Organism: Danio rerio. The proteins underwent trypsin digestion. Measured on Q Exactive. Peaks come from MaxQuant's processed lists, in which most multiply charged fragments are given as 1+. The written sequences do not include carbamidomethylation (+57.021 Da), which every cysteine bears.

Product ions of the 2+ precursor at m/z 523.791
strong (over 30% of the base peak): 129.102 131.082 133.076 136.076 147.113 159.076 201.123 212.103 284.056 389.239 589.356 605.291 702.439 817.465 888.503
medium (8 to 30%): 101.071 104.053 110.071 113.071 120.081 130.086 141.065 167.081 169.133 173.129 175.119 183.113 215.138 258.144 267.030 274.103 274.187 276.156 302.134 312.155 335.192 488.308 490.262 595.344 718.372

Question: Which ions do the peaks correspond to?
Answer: 147.113: y1 +K | 276.156: y2 +E | 389.239: y3 +L | 488.308: y4 +V | 589.356: y5 +T | 702.439: y6 +L | 817.465: y7 +D | 888.503: y8 +A | 159.076: b2 +AS | 129.102: y1-H2O | 130.086: y1-NH3 | 258.144: y2-H2O | 141.065: b2-H2O | 212.103: b3-H2O | 131.082: a2 | 173.129: int(TV-CO) | 183.113: int(TV-H2O) | 201.123: int(TV) | 215.138: int(LT) | 274.103: int(SAD)

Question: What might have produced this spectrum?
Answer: ASADLTVLEK, probability 99%

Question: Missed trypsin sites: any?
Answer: It has none.

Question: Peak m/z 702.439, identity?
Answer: m/z 702.439 = y6; the last 6 residues (LTVLEK), charge 1+.